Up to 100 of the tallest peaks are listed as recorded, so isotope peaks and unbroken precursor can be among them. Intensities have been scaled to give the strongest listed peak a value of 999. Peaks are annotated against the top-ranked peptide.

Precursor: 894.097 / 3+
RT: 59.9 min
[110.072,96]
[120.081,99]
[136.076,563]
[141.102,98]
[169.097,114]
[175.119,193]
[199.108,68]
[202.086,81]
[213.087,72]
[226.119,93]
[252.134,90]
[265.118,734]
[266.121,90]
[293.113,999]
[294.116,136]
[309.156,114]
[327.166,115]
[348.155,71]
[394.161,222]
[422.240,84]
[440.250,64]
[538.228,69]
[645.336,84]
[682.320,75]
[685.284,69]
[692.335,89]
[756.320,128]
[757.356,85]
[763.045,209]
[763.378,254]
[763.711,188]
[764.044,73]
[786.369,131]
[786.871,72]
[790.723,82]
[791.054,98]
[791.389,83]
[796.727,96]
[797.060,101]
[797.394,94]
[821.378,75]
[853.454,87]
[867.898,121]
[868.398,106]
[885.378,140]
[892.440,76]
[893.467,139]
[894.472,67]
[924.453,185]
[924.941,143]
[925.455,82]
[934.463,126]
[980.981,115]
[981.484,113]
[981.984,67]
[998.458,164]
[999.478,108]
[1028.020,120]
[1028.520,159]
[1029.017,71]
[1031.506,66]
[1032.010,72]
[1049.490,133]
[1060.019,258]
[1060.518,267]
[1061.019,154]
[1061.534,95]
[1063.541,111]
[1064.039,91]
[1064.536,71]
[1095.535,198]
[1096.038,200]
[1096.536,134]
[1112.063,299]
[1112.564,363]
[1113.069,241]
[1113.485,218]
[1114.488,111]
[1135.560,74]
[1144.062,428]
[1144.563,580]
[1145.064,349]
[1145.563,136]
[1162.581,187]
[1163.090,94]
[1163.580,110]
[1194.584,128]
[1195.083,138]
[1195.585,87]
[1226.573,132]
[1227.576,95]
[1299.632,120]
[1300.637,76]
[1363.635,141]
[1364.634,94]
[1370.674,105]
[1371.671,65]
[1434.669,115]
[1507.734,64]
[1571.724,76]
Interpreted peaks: [(175.12, "y1 +R"), (538.23, "y4 +TM(ox)D"), (885.38, "y7 +EAF"), (998.46, "y8 +I"), (1113.49, "y9 +D"), (1226.57, "y10 +L"), (1363.64, "y11 +H"), (682.32, "y11^2"), (1434.67, "y12 +A"), (1571.72, "y13 +H"), (786.37, "y13^2"), (867.90, "y14^2 +Y"), (980.98, "y16^2 +IL"), (1031.51, "y17^2 +T"), (1060.02, "y18^2 +G"), (1095.54, "y19^2 +A"), (1144.06, "y20^2 +P"), (763.05, "y20^3"), (1194.58, "y21^2 +T"), (796.73, "y21^3"), (293.11, "b2 +YE"), (394.16, "b3 +T"), (692.34, "y6-CH4SO"), (821.38, "y7-CH4SO"), (934.46, "y8-CH4SO"), (1049.49, "y9-CH4SO"), (1162.58, "y10-CH4SO"), (1370.67, "y12-CH4SO"), (1507.73, "y13-CH4SO"), (1028.02, "y18-CH4SO^2"), (1063.54, "y19-CH4SO^2"), (1112.06, "y20-CH4SO^2"), (1299.63, "b12-H2O"), (265.12, "a2"), (141.10, "int PA-CO"), (169.10, "int PA"), (199.11, "int TP"), (226.12, "int PAG"), (327.17, "int TPAG"), (348.16, "int EAF"), (440.25, "int PAGTI"), (110.07, "Imm-H"), (120.08, "Imm-F"), (136.08, "Imm-Y"), (266.12, "a2 isotope"), (294.12, "b2 isotope"), (763.38, "y20^3 isotope"), (763.71, "y20^3 2nd isotope"), (764.04, "y20^3 3rd isotope"), (786.87, "y13^2 isotope"), (797.06, "y21^3 isotope"), (797.39, "y21^3 2nd isotope"), (868.40, "y14^2 isotope"), (981.48, "y16^2 isotope"), (981.98, "y16^2 2nd isotope"), (1028.52, "y18-CH4SO^2 isotope"), (1029.02, "y18-CH4SO^2 2nd isotope"), (1032.01, "y17^2 isotope"), (1060.52, "y18^2 isotope"), (1061.02, "y18^2 2nd isotope"), (1064.04, "y19-CH4SO^2 isotope"), (1064.54, "y19-CH4SO^2 2nd isotope"), (1096.04, "y19^2 isotope"), (1096.54, "y19^2 2nd isotope"), (1112.56, "y20-CH4SO^2 isotope"), (1113.07, "y20-CH4SO^2 2nd isotope"), (1114.49, "y9 isotope"), (1144.56, "y20^2 isotope"), (1145.06, "y20^2 2nd isotope"), (1145.56, "y20^2 3rd isotope"), (1163.58, "y10-CH4SO isotope"), (1195.08, "y21^2 isotope"), (1195.59, "y21^2 2nd isotope"), (1227.58, "y10 isotope"), (1300.64, "b12-H2O isotope"), (1364.63, "y11 isotope"), (1371.67, "y12-CH4SO isotope")]
Ranking: {"YETPAGTILYHAHLDIEAFTM(ox)DR": "firm, 99%"}
Modifications: oxidation on M21
From protein: Argininosuccinate synthase (ASS1, P00966)
Organism: Homo sapiens

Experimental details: Sample organism: Homo sapiens. Ion dissociation was performed by HCD.